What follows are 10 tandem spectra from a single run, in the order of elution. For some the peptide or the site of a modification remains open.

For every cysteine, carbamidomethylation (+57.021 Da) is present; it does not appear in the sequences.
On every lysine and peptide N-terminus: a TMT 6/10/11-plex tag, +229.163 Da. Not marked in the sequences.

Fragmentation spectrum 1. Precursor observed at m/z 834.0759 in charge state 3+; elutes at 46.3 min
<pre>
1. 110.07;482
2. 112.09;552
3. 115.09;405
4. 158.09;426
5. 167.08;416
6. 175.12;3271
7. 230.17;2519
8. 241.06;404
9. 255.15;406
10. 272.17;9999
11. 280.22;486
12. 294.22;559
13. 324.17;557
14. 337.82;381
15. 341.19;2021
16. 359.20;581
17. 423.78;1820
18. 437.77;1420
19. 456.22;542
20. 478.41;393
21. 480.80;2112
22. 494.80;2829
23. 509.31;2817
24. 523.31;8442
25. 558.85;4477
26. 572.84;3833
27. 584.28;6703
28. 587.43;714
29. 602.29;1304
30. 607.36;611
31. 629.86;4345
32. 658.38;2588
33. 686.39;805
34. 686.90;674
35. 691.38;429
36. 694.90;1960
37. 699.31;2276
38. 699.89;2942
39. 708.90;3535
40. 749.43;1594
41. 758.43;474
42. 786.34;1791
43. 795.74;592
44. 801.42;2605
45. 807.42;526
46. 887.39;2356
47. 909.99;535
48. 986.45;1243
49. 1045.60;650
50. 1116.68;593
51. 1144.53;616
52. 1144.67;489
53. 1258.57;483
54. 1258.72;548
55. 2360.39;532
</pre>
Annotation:
112.09	imm(R-NH3)
158.09	y1-NH3
175.12	y1
230.17	whole tag
255.15	y2-NH3
272.17	y2
294.22	b1^2+
341.19	y3-H2O
359.20	y3
437.77	b4^2+
456.22	y4-H2O
494.80	b5^2+
523.31	b6^2+
572.84	b7^2+
584.28	y6-H2O
587.43	b1
602.29	y6
629.86	b8^2+
658.38	b9^2+
699.31	y7-H2O
699.89	b10-H2O^2+
708.90	b10^2+
749.43	b11-H2O^2+
758.43	b11^2+
786.34	y8-H2O
801.42	prec-H3PO4^3+
887.39	y9-H3PO4
986.45	y10-H3PO4
1045.60	b6
1116.68	a7
1144.53	y12-H3PO4
1144.67	b7
1258.57	y13-H3PO4
1258.72	b8
Putative peptide: KGTENGVNGTVT(+79.97)SN(+0.98)GADSPR
How sure: 0.90
Could also be: n/a
Formula: C93[13C]8H169N28[15N]2O41P
Calculated mass: 2499.2008 Da
Matched intensity: 78%
Backbone bonds with an ion: 13 of 19
Source protein: Translocating chain-associated membrane protein 1 (Tram1, Q91V04)

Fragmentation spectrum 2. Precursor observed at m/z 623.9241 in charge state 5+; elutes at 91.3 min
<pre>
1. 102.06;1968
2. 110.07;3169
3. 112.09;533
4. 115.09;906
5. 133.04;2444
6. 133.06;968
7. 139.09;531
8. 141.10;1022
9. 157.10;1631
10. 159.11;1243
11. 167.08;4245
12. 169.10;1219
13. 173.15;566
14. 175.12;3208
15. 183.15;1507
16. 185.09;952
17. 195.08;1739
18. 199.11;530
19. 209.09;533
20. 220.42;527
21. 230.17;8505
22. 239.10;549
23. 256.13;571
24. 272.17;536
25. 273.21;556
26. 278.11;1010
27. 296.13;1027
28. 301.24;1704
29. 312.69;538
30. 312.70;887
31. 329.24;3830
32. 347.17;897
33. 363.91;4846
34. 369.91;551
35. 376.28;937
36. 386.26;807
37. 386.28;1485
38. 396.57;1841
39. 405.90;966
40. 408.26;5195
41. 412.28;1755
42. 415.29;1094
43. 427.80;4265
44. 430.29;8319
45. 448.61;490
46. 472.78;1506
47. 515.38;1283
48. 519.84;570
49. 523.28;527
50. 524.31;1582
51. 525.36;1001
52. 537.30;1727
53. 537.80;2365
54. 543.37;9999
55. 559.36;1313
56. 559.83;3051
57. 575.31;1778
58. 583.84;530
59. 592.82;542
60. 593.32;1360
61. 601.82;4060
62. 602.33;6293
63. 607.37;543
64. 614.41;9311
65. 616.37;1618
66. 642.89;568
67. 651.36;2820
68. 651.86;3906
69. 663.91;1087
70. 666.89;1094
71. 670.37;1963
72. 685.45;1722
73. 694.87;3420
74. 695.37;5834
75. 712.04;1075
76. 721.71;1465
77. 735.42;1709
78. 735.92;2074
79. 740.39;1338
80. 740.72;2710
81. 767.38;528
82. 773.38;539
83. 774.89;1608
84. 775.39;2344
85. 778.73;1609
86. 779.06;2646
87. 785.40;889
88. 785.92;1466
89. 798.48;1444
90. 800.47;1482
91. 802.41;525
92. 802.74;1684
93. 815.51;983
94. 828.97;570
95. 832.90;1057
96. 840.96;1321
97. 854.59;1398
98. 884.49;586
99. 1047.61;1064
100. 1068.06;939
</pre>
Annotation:
102.06	imm(E)
112.09	imm(R-NH3)
133.04	imm(C(cam))
175.12	y1
230.17	whole tag
301.24	a1
329.24	b1
408.26	y4^2+
412.28	b2-H2O
430.29	b2
472.78	y5^2+
515.38	a3
525.36	b3-H2O
537.30	y6^2+
543.37	b3
592.82	y7-H2O^2+
601.82	y7^2+
614.41	b4
651.36	y8^2+
651.86	y8^2+ 13C
685.45	b5
694.87	y9^2+
735.42	b11-H3PO4^2+
735.92	b11-H3PO4^2+ 13C
774.89	y10^2+
775.39	y10^2+ 13C
798.48	y4-NH3
800.47	b6
815.51	y4
Putative peptide: VTLAAN(+0.98)GKS(+79.97)ADCSVEEEPWKR
How sure: 0.90
Could also be: n/a
Formula: C123[13C]12H219N31[15N]3O45PS
Calculated mass: 3114.5666 Da
Matched intensity: 47%
Backbone bonds with an ion: 14 of 20
Source protein: Excitatory amino acid transporter 2 (Slc1a2, P43006)

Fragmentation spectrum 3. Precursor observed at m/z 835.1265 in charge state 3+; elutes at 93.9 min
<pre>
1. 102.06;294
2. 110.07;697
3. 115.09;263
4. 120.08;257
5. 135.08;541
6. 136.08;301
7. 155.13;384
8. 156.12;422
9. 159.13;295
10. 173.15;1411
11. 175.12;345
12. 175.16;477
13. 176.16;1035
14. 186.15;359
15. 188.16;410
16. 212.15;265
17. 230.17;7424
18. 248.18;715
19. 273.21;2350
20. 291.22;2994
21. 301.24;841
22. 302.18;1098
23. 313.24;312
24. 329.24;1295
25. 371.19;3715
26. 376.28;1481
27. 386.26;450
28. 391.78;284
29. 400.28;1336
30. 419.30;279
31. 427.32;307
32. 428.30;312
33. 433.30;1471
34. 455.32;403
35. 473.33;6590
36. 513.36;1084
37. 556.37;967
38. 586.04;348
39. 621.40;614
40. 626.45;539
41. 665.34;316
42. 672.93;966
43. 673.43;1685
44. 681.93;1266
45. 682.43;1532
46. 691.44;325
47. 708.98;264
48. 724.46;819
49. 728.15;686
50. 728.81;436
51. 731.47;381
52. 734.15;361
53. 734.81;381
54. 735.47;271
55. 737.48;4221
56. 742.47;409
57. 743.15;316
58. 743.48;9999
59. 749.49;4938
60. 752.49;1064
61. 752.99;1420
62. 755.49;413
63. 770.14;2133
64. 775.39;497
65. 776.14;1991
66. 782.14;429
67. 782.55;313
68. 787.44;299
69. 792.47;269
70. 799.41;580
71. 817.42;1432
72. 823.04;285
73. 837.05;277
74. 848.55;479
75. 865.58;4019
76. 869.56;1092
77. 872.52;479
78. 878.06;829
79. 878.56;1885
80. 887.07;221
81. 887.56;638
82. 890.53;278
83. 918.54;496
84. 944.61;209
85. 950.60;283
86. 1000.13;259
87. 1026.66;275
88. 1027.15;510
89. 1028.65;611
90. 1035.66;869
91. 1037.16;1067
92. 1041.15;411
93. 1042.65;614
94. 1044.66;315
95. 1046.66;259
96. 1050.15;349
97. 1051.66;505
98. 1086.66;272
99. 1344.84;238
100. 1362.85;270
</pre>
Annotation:
230.17	whole tag
301.24	a1
329.24	b1
376.28	y1
391.78	b5^2+
400.28	b2
433.30	b6-H3PO4^2+
455.32	y2-H2O
473.33	y2
513.36	b3
556.37	y3-H3PO4
626.45	b4
665.34	y7-NH3^2+
708.98	b9-H3PO4^2+
724.46	y5-H3PO4
782.55	b5
792.47	b10-H3PO4^2+
865.58	b6-H3PO4
Putative peptide: VAIIRT(+79.97)PPKS(+79.97)PAT(+79.97)PK
How sure: 0.99
Could also be: n/a
Formula: C96[13C]12H189N23[15N]3O34P3
Calculated mass: 2502.3386 Da
Matched intensity: 29%
Backbone bonds with an ion: 7 of 14
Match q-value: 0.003
Source protein: Microtubule-associated protein 2 (Map2, P20357)

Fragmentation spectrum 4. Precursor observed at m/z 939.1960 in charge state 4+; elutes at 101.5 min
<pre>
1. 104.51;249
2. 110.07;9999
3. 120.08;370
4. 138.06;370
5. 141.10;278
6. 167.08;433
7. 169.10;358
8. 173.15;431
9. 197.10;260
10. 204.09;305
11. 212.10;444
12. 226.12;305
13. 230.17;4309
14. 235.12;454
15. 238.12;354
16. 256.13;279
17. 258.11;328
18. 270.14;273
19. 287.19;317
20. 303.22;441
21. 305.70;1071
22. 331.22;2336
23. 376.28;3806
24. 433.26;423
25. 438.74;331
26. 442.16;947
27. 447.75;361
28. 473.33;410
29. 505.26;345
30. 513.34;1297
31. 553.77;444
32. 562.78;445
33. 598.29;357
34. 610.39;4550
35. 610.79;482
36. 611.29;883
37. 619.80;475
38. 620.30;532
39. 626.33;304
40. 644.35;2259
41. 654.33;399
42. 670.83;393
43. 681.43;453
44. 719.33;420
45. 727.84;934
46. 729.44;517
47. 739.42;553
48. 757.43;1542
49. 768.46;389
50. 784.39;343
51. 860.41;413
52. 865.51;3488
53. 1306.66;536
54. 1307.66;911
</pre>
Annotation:
110.07	imm(H)
120.08	imm(F)
141.10	internal-AP-CO
169.10	internal-AP
212.10	internal-PN
230.17	whole tag
235.12	internal-HP
238.12	internal-PSA-H2O
256.13	internal-PSA
258.11	internal-AEG
303.22	a1
305.70	y3^2+
331.22	b1
376.28	y1
433.26	y6^2+
438.74	b6-H2O^2+
442.16	internal-PNDD
447.75	b6^2+
505.26	b7^2+
513.34	y2
553.77	b8-H2O^2+
562.78	b8^2+
610.39	y3
610.79	b9-H2O^2+
619.80	b9^2+
620.30	b9^2+ 13C
626.33	b4-H2O
644.35	b4
681.43	y4
727.84	b11-H3PO4^2+
739.42	b5-H2O
757.43	b5
768.46	y5
784.39	b12-H3PO4^2+
865.51	y6
1306.66	y10
Putative peptide: TPSELHN(+0.98)DNFS(+79.97)LSTIAEGSHPNDDPSAPHK
How sure: 0.90
Could also be: n/a
Formula: C152[13C]8H244N41[15N]2O59P
Calculated mass: 3752.7361 Da
Matched intensity: 86%
Backbone bonds with an ion: 14 of 29
Source protein: Isoform 2 of Chondroitin sulfate proteoglycan 5 (Cspg5, Q71M36-2)

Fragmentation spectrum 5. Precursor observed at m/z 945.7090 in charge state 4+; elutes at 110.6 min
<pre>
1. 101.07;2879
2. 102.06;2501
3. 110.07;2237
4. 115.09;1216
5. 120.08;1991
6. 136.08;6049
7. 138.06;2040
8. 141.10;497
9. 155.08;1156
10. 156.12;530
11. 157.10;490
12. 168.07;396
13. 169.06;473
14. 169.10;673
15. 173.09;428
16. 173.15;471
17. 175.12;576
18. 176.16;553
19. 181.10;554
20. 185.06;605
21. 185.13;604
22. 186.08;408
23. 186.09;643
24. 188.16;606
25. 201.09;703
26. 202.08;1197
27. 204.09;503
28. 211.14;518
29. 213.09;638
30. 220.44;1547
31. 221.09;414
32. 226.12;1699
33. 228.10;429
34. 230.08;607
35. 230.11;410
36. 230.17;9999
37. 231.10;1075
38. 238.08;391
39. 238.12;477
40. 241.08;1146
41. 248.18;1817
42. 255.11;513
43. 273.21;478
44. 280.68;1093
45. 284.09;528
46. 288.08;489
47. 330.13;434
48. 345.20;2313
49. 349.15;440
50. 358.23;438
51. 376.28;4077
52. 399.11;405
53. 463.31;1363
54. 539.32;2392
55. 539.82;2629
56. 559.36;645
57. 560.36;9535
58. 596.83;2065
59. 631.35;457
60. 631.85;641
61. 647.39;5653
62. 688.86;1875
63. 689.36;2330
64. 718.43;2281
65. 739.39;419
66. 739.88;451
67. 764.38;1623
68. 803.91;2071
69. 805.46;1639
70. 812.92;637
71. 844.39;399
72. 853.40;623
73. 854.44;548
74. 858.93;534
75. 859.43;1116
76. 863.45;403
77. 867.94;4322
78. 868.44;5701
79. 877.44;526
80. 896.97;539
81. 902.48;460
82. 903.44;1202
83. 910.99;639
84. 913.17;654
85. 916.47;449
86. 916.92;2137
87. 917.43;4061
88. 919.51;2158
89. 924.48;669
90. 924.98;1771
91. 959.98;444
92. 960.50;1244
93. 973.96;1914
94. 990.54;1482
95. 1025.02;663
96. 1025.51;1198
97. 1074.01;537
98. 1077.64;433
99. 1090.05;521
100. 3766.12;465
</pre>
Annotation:
101.07	imm(Q)
102.06	imm(E)
120.08	imm(F)
173.09	internal-AE-CO
185.13	internal-IA
186.09	internal-AN
201.09	internal-AE
202.08	internal-NS
213.09	internal-TE-H2O
230.08	internal-DN
230.17	whole tag
231.10	internal-TE
280.68	y3^2+
288.08	internal-GDD
330.13	internal-AEE
345.20	b1
376.28	y1
463.31	y2
539.32	b5^2+
539.82	b5^2+ 13C
560.36	y3
596.83	b6^2+
631.35	b7-H3PO4^2+
631.85	b7-H3PO4^2+ 13C
647.39	y4
688.86	b8-H3PO4^2+
689.36	b8-H3PO4^2+ 13C
718.43	y5
739.39	b9-H3PO4^2+
739.88	b9-H3PO4^2+ 13C
803.91	b10-H3PO4^2+
805.46	y6
867.94	b11-H3PO4^2+
868.44	b11-H3PO4^2+ 13C
902.48	y7-NH3
916.92	b11^2+
917.43	b11^2+ 13C
919.51	y7
924.48	b12-H3PO4^2+
924.98	b12-H3PO4^2+ 13C
990.54	y8
1077.64	b5
Putative peptide: DIKFDDS(+79.97)DTEQIAEEGDDNLANSASPSK selected as M+1
How sure: 0.90
Could also be: DIKFDDS(+79.97)DTEQIAEEGDDN(+0.98)LANSASPSK (0.10)
A deamidated peptide is hard to tell from a heavier isotope of the unmodified one.
Formula: C147[13C]12H252N36[15N]3O64P
Calculated mass: 3777.7715 Da
Matched intensity: 65%
Backbone bonds with an ion: 12 of 27
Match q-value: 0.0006
Source protein: 1-phosphatidylinositol 3-phosphate 5-kinase (Pikfyve, Q9Z1T6)

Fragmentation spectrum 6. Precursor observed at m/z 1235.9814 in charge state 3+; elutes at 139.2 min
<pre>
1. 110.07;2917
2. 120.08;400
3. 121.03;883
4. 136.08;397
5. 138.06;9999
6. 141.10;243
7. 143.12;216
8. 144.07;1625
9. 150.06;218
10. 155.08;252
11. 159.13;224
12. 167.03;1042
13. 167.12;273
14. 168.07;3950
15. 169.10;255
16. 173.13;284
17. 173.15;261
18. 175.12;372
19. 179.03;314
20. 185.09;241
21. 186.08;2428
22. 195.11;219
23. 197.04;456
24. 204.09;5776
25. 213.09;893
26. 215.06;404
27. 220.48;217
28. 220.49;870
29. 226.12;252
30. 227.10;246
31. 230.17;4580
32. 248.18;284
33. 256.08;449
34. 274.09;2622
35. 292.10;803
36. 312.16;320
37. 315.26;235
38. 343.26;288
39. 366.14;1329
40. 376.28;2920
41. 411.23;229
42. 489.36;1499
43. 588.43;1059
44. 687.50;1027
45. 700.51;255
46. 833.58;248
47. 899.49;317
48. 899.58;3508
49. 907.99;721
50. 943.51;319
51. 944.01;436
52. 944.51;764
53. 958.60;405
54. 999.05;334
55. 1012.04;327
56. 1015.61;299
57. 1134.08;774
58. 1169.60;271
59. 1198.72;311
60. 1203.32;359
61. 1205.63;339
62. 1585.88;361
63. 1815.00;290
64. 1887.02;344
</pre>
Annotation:
110.07	imm(H)
230.17	whole tag
312.16	internal-PDV
315.26	a1
343.26	b1
376.28	y1
411.23	internal-PDVV
489.36	y2
588.43	y3
687.50	y4
700.51	b2
899.58	y6
907.99	b12-H3PO4^2+
943.51	b13-H3PO4^2+
944.01	b13-H3PO4^2+ 13C
944.51	b13-H3PO4^2+ 13C2
958.60	b4
1012.04	y17^2+
1134.08	b16-H3PO4^2+
1169.60	b17-H3PO4^2+
1198.72	y9
Putative peptide: IKEEVLS(+79.97)ESETEAHQ(+0.98)DAAALDPDVVIK selected as M+1
How sure: 0.60
Could also be: IKEEVLS(+79.97)ESETEAHQDAAALDPDVVIK selected as M+2 (0.15); IKEEVLSES(+79.97)ETEAHQDAAALDPDVVIK selected as M+2 (0.10); IKEEVLSESET(+79.97)EAHQDAAALDPDVVIK selected as M+2 (0.10)
Source protein: Anaphase-promoting complex subunit 4 (Anapc4, Q91W96)

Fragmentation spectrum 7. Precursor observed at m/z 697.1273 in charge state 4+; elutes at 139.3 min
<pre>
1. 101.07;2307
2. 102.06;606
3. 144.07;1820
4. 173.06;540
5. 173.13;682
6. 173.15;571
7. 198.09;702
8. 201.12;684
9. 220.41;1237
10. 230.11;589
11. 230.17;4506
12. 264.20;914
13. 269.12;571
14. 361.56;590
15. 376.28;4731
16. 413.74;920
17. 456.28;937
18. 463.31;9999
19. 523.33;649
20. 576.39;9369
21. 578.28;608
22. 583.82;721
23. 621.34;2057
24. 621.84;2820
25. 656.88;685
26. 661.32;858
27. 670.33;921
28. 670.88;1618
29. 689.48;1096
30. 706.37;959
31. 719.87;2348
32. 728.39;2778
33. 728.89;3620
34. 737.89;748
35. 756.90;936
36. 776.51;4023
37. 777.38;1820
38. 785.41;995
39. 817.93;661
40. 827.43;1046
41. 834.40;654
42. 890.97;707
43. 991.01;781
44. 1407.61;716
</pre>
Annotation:
101.07	imm(Q)
173.06	internal-N(+0.98)G
173.13	internal-LS-CO
201.12	internal-LS
230.11	internal-TQ
230.17	whole tag
376.28	y1
413.74	b5-H3PO4^2+
463.31	y2
523.33	b2
576.39	y3
621.34	b10-H3PO4^2+
621.84	b10-H3PO4^2+ 13C
661.32	b10-H2O^2+
670.33	b10^2+
670.88	b11-H3PO4^2+
689.48	y4
719.87	b11^2+
728.39	b12-H3PO4^2+
728.89	b12-H3PO4^2+ 13C
756.90	b13-H3PO4^2+
776.51	y5
777.38	b12^2+
785.41	b14-H3PO4^2+
834.40	b14^2+
Putative peptide: HRHPS(+79.97)LASSGVN(+0.98)GGTQLSILSK
How sure: 0.90
Could also be: n/a
Formula: C111[13C]8H200N33[15N]2O39P
Calculated mass: 2784.4689 Da
Matched intensity: 80%
Backbone bonds with an ion: 10 of 21
Source protein: Pituitary adenylate cyclase-activating polypeptide type I receptor (Adcyap1r1, P70205)

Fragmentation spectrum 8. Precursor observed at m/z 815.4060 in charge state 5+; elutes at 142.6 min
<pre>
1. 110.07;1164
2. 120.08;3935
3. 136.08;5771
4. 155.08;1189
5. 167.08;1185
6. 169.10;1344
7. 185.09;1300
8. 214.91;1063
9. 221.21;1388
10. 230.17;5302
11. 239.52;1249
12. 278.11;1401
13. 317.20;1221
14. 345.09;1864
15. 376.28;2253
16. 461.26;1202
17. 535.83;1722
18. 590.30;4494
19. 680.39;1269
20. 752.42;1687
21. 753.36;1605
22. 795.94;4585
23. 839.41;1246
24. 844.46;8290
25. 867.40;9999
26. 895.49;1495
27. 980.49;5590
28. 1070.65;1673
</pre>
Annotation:
120.08	imm(F)
136.08	imm(Y)
167.08	internal-PS-H2O
169.10	internal-PA
185.09	internal-PS
230.17	whole tag
278.11	internal-YN
317.20	b1
376.28	y1
461.26	b3
535.83	y8^2+
590.30	b4
680.39	y11^2+
752.42	y13^2+
753.36	b5
795.94	y14^2+
839.41	a6
844.46	y15^2+
867.40	b6
980.49	b7
1070.65	y8
Putative peptide: SGSEYNLPAFMSLYS(+79.97)PTETPSGSSTTPSSGRPLK selected as M+1
How sure: 0.40
Could also be: SGSEYNLPAFMSLYSPTET(+79.97)PSGSSTTPSSGRPLK selected as M+1 (0.25); SGSEYNLPAFMS(+79.97)LYSPTETPSGSSTTPSSGRPLK selected as M+1 (0.10); SGSEYNLPAFMSLY(+79.97)SPTETPSGSSTTPSSGRPLK selected as M+1 (0.10)
Too few site-determining ions to place the modification firmly.

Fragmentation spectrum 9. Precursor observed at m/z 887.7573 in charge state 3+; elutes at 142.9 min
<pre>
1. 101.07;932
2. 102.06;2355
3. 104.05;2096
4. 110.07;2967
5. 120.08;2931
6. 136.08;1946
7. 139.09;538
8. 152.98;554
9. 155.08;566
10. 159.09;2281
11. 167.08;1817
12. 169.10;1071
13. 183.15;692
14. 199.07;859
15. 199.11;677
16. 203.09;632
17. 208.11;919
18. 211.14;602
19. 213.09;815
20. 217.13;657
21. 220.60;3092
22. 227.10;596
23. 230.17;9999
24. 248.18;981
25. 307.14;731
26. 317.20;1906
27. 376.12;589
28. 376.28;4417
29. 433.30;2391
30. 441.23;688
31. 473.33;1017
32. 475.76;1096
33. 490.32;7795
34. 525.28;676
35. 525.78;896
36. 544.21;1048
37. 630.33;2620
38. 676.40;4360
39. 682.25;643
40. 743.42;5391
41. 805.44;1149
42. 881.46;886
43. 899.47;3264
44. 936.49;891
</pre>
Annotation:
102.06	imm(E)
104.05	imm(M)
159.09	imm(W)
169.10	internal-PA
199.11	internal-PE-CO
203.09	internal-AM
227.10	internal-PE
230.17	whole tag
317.20	b1
376.12	internal-MED
376.28	y1
433.30	y2
490.32	y3
544.21	internal-PAMED
630.33	b4
676.40	y4
743.42	b5
805.44	y5
899.47	b7-H3PO4
936.49	y6
Putative peptide: SPESLSS(+79.97)PAMEDLAMEWGGK selected as M+1
How sure: 0.80
Could also be: SPESLS(+79.97)SPAMEDLAMEWGGK selected as M+1 (0.20)
Too few site-determining ions to place the modification firmly.
Source protein: Microtubule-associated protein 1A (Map1a, Q9QYR6)

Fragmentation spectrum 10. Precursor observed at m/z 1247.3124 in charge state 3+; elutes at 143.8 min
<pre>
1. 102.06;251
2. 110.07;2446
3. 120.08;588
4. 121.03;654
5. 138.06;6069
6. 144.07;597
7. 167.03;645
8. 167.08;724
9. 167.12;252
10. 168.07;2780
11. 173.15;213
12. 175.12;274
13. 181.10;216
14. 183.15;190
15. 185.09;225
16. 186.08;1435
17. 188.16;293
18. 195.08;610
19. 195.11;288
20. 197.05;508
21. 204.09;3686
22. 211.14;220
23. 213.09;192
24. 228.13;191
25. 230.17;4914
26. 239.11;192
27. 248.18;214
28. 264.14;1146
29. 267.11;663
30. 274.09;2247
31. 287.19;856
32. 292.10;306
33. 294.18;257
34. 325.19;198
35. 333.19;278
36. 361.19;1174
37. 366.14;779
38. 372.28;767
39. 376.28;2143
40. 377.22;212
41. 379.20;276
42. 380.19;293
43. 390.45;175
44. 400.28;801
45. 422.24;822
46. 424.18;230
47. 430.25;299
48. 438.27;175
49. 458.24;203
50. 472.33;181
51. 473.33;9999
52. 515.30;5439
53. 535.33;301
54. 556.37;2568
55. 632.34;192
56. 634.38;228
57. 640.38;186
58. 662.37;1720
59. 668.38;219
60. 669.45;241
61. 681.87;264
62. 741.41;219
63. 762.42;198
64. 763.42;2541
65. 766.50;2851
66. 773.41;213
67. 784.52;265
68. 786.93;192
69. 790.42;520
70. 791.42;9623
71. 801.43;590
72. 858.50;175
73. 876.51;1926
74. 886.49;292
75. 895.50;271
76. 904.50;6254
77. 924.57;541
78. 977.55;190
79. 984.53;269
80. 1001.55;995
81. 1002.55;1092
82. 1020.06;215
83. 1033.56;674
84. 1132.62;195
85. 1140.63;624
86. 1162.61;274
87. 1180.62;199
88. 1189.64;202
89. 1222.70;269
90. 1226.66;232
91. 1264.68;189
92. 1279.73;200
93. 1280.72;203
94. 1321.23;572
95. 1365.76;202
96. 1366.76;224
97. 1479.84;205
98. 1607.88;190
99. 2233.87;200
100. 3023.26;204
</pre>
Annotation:
102.06	imm(E)
110.07	imm(H)
120.08	imm(F)
167.12	internal-PP-CO
183.15	internal-IP-CO
195.11	internal-PP
211.14	internal-IP
228.13	internal-LN
230.17	whole tag
239.11	internal-HE-CO
267.11	internal-HE
287.19	b1
325.19	internal-PLN
372.28	a2
376.28	y1
380.19	internal-LHE
400.28	b2
422.24	internal-PPLN
438.27	internal-PLNL
473.33	y2
515.30	b3
535.33	internal-PPLNL
556.37	y3-H3PO4
634.38	a4
662.37	b4
669.45	y4-H3PO4
763.42	a5
766.50	y5-H3PO4
773.41	b5-H2O
791.42	b5
876.51	a6
886.49	b6-H2O
904.50	b6
924.57	y7-H3PO4
1001.55	b7
1002.55	b7 13C
1264.68	b10-H3PO4
1365.76	y12-H3PO4
1366.76	y12-H3PO4 13C
1607.88	y14-H3PO4
Putative peptide: GLDFEIPPPS(+79.97)PPLNLHELSGPAEGTPLT(+79.97)PK selected as M+1
How sure: 0.95
Could also be: n/a
Formula: C159[13C]8H264N36[15N]2O54P2
Calculated mass: 3737.8764 Da
Matched intensity: 64%
Backbone bonds with an ion: 9 of 29
Source protein: SRC kinase signaling inhibitor 1 (Srcin1, Q9QWI6)

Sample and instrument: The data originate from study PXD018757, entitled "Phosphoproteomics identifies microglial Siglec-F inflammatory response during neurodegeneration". Species: Mus musculus. The peptides result from digestion with trypsin. Fragmentation by HCD.